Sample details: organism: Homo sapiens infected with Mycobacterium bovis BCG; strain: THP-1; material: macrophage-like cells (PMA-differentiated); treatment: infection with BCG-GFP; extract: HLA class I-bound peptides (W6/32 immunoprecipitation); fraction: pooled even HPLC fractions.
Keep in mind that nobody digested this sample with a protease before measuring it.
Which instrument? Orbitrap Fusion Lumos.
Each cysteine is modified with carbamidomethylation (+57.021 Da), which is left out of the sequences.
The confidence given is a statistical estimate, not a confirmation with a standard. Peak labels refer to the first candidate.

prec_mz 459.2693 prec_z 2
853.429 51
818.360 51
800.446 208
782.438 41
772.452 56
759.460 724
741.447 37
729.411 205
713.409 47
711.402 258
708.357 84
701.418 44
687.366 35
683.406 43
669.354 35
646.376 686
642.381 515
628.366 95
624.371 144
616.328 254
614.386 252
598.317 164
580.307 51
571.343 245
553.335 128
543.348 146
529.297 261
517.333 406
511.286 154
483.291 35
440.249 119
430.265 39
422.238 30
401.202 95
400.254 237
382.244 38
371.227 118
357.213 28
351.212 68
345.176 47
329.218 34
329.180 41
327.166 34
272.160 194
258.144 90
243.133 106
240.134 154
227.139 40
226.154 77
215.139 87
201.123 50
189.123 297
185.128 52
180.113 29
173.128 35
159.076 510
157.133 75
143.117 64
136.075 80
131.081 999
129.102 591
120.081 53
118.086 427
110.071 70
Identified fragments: a2 = 131.081, y7 = 759.460, y6 = 646.376, b2 = 159.076, y1 = 118.086, y5 = 517.333, y2 = 189.123, b5 = 529.297, b7-H2O = 711.402, b6 = 616.328, internal-KSLA = 400.254, b8 = 800.446, b7 = 729.411, b3 = 272.160, b6-H2O = 598.317, internal-EK-H2O = 240.134, b5-H2O = 511.286, y4-H2O = 371.227, internal-LE = 243.133, y6-H2O = 628.366, b4 = 401.202, internal-EK = 258.144, internal-LE-CO = 215.139, internal-AL-CO = 157.133, a8 = 772.452, internal-AL = 185.128, internal-SL = 201.123, internal-EKS = 345.176, a7 = 701.418, b8-H2O = 782.438, y7-H2O = 741.447, internal-SL-CO = 173.128, internal-KSL = 329.218, internal-EKS-H2O = 327.166
Best match: SALEKSLAV [0.99]
Elemental formula: C40H72N10O14 | Monoisotopic mass: 916.5229 Da | Matched intensity: 69% | Bonds covered: 7 of 8 | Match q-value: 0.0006 | Measured neutral mass: 916.524 Da | Residues whose order the peaks leave open: S1-A2